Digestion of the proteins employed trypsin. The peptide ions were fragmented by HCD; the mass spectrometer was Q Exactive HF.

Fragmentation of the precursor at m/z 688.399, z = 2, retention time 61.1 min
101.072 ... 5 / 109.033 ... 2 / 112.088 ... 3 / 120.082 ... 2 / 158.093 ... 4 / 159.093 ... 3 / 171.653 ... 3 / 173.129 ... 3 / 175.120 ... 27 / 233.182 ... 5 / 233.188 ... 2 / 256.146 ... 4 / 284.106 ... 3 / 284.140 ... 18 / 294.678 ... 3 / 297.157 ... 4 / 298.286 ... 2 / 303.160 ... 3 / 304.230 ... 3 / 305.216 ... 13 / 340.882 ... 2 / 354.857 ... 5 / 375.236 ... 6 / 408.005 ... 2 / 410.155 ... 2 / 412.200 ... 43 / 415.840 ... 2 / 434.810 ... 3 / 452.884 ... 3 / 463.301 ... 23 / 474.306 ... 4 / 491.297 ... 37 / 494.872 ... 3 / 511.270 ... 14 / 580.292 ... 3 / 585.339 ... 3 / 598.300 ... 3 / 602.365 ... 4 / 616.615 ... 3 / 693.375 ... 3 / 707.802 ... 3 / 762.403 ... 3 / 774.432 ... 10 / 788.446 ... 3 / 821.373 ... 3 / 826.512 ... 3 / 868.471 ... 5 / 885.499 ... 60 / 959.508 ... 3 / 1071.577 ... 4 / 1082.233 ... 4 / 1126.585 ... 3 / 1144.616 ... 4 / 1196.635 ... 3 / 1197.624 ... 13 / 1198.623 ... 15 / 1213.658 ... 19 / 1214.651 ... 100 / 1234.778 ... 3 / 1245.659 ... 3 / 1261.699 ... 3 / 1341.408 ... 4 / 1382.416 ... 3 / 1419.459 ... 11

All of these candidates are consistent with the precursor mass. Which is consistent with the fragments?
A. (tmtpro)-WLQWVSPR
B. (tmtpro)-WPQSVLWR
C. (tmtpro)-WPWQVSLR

Final answer: C, (tmtpro)-WPWQVSLR.

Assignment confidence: 0.99
Identified fragments: 175.120 = y1, 375.236 = y3, 474.306 = y4, 602.365 = y5, 788.446 = y6, 885.499 = y7, 491.297 = b1, 774.432 = b3, 158.093 = y1-NH3, 585.339 = y5-NH3, 868.471 = y7-NH3, 463.301 = a1, 412.200 = internal PWQ, 511.270 = internal PWQV, 598.300 = internal PWQVS, 101.072 = Imm-Q, 112.088 = Imm-R-NH3, 159.093 = Imm-W, 305.216 = tag ion